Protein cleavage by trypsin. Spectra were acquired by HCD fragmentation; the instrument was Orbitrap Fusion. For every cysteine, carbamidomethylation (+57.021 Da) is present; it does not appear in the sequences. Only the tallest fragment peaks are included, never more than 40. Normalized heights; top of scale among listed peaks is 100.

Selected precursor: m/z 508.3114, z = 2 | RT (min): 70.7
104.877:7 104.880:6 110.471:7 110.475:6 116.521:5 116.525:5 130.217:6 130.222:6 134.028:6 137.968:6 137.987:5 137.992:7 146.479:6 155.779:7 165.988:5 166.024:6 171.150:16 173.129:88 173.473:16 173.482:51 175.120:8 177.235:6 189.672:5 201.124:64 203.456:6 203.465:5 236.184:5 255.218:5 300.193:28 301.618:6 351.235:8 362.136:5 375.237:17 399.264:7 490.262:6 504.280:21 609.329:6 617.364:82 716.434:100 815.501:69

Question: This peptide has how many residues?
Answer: A total of 9 residues.

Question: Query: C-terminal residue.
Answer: It is arginine (R).

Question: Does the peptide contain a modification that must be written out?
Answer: No, none.

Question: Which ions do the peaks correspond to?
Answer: 173.129 is a2; 175.120 is y1; 201.124 is b2; 300.193 is b3; 375.237 is y3; 399.264 is b4; 504.280 is y4; 617.364 is y5; 716.434 is y6; 815.501 is y7

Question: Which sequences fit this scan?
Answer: SLVVLESLR
Estimated probability: 0.99

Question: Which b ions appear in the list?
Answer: b2, b3 and b4.

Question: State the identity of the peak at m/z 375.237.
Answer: Ion y3 is the peak at m/z 375.237: the last 3 residues (SLR), charge 1+.

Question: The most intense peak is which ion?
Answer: The peak at m/z 716.434 comes from y6, that is, the last 6 residues (VLESLR), charge 1+.

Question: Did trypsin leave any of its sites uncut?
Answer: No, none.